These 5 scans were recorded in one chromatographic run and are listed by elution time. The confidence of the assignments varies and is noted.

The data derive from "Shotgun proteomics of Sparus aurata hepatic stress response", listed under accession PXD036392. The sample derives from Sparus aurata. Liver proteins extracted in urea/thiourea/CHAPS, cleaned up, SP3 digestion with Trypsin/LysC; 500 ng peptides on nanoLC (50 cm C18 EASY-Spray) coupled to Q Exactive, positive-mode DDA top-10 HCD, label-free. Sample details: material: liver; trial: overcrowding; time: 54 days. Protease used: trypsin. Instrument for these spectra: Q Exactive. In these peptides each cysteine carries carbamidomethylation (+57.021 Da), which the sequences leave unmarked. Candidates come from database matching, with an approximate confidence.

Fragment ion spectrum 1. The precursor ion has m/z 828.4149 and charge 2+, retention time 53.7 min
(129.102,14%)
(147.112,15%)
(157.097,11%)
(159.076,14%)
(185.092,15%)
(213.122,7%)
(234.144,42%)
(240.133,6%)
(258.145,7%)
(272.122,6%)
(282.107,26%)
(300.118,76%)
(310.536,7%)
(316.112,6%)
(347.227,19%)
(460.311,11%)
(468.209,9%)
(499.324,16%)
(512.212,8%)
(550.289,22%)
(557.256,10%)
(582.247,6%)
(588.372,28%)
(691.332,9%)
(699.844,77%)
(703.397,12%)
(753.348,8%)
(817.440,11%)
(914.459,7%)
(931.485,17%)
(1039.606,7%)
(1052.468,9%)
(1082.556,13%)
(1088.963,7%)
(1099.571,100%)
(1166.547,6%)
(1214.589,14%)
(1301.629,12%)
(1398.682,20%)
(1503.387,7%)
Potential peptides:
1. TGVPSDPANNN[+0.9840]GALISK [0.98]
Annotation:
ion	m/z
y11	1099.571
y14^2	699.844
internal PSD	300.118
y2	234.144
y6	588.372
internal PSD-18	282.107
y11^2	550.289
y14	1398.682
y3	347.227
y9	931.485
y1	147.112
internal PS	185.092
b2	159.076
y1-18	129.102
y12	1214.589
y7	703.397
y13	1301.629
internal GV	157.097
y8	817.440
y4	460.311
b6	557.256
internal PSDPA	468.209
y14-17^2	691.332
internal PANNN[+0.9840]	512.212
b3	258.145
y9-17	914.459
internal PSDPAN	582.247
b3-18	240.133

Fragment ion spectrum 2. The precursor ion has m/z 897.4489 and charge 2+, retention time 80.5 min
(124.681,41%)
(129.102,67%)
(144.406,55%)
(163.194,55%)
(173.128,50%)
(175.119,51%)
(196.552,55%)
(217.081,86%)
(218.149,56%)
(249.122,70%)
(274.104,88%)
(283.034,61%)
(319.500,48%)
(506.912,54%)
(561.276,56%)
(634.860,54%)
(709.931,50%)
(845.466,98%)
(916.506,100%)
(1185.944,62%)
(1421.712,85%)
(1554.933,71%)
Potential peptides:
1. TDGVTFEQAN[+0.9840]GTQIIAK [0.75]
2. other [0.25]
Annotation:
ion	m/z
y9	916.506
y8	845.466
b3	274.104
b2	217.081
y13	1421.712
y1-18	129.102
y2	218.149

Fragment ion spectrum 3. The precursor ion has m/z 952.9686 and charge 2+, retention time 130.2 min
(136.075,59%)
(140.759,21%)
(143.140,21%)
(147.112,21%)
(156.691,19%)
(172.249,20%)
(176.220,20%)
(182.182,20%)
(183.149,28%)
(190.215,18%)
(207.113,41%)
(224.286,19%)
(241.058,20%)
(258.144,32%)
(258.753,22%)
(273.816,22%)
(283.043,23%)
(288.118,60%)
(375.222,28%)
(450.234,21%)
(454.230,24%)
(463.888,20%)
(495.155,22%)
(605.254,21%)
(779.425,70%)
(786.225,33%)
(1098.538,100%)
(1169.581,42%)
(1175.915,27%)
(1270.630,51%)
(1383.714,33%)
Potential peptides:
1. AYSEALTAFGN[+0.9840]GSLFVEK [0.90]
Annotation:
ion	m/z
y10	1098.538
y7	779.425
internal SEA	288.118
imm. Y	136.075
y12	1270.630
y11	1169.581
a2	207.113
y13	1383.714
y2-18	258.144
y3	375.222
y1	147.112

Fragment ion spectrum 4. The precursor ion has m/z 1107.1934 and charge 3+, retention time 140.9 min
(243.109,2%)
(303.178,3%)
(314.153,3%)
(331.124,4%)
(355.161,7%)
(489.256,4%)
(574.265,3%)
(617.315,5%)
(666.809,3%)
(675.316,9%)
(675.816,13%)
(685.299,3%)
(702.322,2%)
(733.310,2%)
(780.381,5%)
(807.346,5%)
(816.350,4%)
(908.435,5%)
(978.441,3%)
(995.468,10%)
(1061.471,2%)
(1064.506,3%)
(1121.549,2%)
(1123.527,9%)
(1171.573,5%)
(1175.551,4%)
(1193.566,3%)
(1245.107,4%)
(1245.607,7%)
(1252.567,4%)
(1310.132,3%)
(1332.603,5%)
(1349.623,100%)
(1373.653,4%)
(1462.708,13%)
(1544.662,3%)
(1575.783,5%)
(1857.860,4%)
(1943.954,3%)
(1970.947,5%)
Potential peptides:
1. VTMNQQEFTLSAGDSLLIPEQSQYQWQR + a sodium ion in place of a proton (+21.982 Da) (site open) [0.90]
Annotation:
ion	m/z
y10	1349.623
y10^2 13C	675.816
y11	1462.708
y7	995.468
y10^2	675.316
y8	1123.527
y21^2 13C	1245.607
internal PEQ	355.161
y5	780.381
y4	617.315
b18	1970.947
y12	1575.783
y6	908.435
y20^2	1171.573
y9	1252.567
b17	1857.860
y3	489.256
y21^2	1245.107
y23^2	1373.653
y2	303.178
y18^2	1064.506
b6-17	685.299
b14	1544.662
b5	574.265
b3-18	314.153
b8	978.441
b6	702.322
b9-18	1061.471
internal NQ	243.109
internal PEQSQY	733.310

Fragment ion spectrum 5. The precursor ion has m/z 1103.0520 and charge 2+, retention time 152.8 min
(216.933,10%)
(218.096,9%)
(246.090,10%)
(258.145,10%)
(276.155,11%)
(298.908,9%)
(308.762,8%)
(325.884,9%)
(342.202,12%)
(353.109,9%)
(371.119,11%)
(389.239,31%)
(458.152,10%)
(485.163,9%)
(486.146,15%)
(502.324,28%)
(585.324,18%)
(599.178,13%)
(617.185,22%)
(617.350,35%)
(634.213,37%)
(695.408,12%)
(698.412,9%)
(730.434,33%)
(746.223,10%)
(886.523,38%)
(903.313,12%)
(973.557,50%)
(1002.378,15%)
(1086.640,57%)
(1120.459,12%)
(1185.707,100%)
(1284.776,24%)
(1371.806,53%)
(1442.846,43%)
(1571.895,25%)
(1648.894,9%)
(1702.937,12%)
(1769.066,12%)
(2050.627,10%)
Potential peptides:
1. DGSENMEASVVLSGVLDILEK [0.99]
Annotation:
ion	m/z
y11	1185.707
y10	1086.640
y13	1371.806
y9	973.557
y14	1442.846
y8	886.523
b6	634.213
y5	617.350
y6	730.434
y3	389.239
y4	502.324
y15	1571.895
y12	1284.776
b6-17	617.185
b10-18	1002.378
b5-17	486.146
b9-18	903.313
y16	1702.937
internal LDI	342.202
y2	276.155
b4-18	371.119
y2-18	258.145
b7-17	746.223
internal NM	246.090
b5-18	485.163
internal NM-28	218.096